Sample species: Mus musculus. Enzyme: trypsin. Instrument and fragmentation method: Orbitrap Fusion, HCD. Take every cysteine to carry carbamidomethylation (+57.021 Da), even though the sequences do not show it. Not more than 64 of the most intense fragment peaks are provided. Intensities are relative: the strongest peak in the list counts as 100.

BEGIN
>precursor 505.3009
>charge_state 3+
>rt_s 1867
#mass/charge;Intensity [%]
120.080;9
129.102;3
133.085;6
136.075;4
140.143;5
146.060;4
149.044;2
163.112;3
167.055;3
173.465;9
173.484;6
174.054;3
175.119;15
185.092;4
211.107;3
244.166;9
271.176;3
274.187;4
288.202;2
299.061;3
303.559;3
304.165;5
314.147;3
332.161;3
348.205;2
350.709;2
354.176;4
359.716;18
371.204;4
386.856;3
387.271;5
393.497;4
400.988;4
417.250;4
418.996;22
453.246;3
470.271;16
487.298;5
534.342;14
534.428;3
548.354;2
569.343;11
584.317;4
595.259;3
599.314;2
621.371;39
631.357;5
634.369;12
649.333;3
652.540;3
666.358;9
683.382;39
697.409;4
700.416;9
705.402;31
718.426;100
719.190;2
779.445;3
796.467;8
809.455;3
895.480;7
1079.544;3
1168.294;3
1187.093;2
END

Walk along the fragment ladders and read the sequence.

The precursor m/z of 505.3009 at charge 3+ translates to a neutral mass of 1512.881 Da.

Here is the y series, read from the C-terminus and starting from water plus a proton (19.018):
y1 175.119: +156.101 = R
y2 274.187: +99.068 = V
y3 387.271: +113.084 = L/I
y4 534.342: +147.071 = F
y5 621.371: +87.029 = S
y6 718.426: +97.055 = P
Mass difference, last y ion to MH+: 795.46 = an unresolved gap

Reading from the N-terminal end, the b series starts at a proton (1.007):
b? 371.204: +370.197 = an unresolved gap
b? 470.271: +99.067 = V
b? 569.343: +99.072 = V
b? 683.382: +114.039 = N
b? 796.467: +113.085 = L/I

So far the sequence reads {370.197}VVNLPSFLVR, with masses in place of the unread parts. Read L as L or I.

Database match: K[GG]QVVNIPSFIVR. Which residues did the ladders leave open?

370.197 Da is K[GG]Q, whose residues add up to 370.196.
Its calculated mass is 1512.878 Da, and the precursor gives 1512.881.

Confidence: secure, 99%
What each peak is: 175.119 y1; 274.187 y2; 387.271 y3; 534.342 y4; 621.371 y5; 718.426 y6; 359.716 y6^2; 371.204 b2; 470.271 b3; 569.343 b4; 683.382 b5; 796.467 b6; 700.416 y6-H2O; 350.709 y6-H2O^2; 354.176 b2-NH3; 453.246 b3-NH3; 666.358 b5-NH3; 779.445 b6-NH3; 185.092 int. PS; 314.147 int. PSF-H2O; 332.161 int. PSF; 120.080 F immonium